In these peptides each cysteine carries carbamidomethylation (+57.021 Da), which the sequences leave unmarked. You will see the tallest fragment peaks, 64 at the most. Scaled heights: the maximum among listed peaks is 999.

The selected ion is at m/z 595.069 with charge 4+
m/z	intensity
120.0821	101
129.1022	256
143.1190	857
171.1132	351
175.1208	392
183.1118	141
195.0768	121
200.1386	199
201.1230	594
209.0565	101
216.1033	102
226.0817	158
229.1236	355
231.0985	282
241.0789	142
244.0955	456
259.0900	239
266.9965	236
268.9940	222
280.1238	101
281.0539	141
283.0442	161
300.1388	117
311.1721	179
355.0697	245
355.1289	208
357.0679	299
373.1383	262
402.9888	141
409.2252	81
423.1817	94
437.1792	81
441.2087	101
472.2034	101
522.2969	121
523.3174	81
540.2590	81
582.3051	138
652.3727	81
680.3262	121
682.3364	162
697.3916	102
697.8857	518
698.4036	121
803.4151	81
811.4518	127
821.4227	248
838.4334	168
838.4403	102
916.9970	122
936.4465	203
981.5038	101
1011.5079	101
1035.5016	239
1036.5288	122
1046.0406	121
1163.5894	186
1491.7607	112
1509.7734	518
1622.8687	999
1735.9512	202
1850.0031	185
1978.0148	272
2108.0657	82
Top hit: GIVEENILDLTKVDRCLYAR (almost certain, 99%)
Matched intensity: 53%; Observed mass: 2376.247 Da; Order not shown by the fragments: G1-I2, L10-D14, Y18-A19
Assignments: 175.1208: y1, 409.2252: y3, 522.2969: y4, 682.3364: y5, 838.4334: y6, 697.8857: y11²⁺, 1509.7734: y12, 1622.8687: y13, 1735.9512: y14, 1850.0031: y15, 2108.0657: y17, 171.1132: b2, 821.4227: y6-NH3, 936.4465: y7-NH3, 1035.5016: y8-NH3, 1163.5894: y9-NH3, 582.3051: y9-NH3²⁺, 1491.7607: y12-H2O, 803.4151: y13-NH3²⁺, 916.9970: y15-NH3²⁺, 981.5038: y16-NH3²⁺, 1046.0406: y17-NH3²⁺, 143.1190: a2, 226.0817: internal-EN-H2O, 244.0955: internal-EN, 373.1383: internal-EEN, 472.2034: internal-VEEN

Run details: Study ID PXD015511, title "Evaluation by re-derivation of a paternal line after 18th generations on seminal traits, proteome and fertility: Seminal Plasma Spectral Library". Taxonomy: Oryctolagus cuniculus. The sample: strain: paternal line R; material: seminal plasma; extract: 1D SDS-PAGE gel slices, in-gel trypsin digest. The protease here was trypsin. The mass spectrometer used for acquisition was TripleTOF 5600.